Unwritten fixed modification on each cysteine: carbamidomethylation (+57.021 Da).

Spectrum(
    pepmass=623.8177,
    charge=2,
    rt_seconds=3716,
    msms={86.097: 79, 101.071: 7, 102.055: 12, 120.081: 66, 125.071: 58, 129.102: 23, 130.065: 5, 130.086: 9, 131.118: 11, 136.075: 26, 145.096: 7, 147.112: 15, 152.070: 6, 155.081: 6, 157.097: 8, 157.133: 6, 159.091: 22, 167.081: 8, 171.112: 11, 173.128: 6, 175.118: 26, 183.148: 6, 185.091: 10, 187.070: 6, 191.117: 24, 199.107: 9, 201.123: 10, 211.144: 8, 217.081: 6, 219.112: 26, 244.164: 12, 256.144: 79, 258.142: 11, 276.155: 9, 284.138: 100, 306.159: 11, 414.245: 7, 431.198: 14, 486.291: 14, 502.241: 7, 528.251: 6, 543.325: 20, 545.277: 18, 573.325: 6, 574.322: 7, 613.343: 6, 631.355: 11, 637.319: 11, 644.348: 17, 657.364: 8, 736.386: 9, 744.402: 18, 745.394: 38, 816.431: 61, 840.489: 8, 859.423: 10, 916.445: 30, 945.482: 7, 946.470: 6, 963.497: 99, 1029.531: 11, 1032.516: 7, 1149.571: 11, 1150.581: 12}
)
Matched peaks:
- 175.118: y1
- 545.277: y5
- 644.348: y6
- 745.394: y7
- 816.431: y8
- 963.497: y9
- 1149.571: y10
- 284.138: b2
- 502.241: b4
- 528.251: y5-NH3
- 945.482: y9-H2O
- 946.470: y9-NH3
- 256.144: a2
- 173.128: internal TV-CO
- 191.117: internal FA-CO
- 201.123: internal TV
- 219.112: internal FA
- 101.071: immonium Q
- 120.081: immonium F
- 159.091: immonium W
- 1150.581: y10 13C
Match: PWFATVNGQAR, 99%
Mods: none
Theoretical neutral mass: 1245.6255 Da
Share of listed intensity explained: 53%
Bond coverage: 7 of 10
Taxon: Saccharomyces cerevisiae
Precursor neutral mass: 1245.621 Da

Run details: Sample: Saccharomyces cerevisiae. Experimental condition: strain: S288c (ATCC 204508); material: tryptic digest of whole cells with spiked-in protein digests; spike-in mixture: sample 1. The sample was digested using trypsin. Measured on Q Exactive (HCD).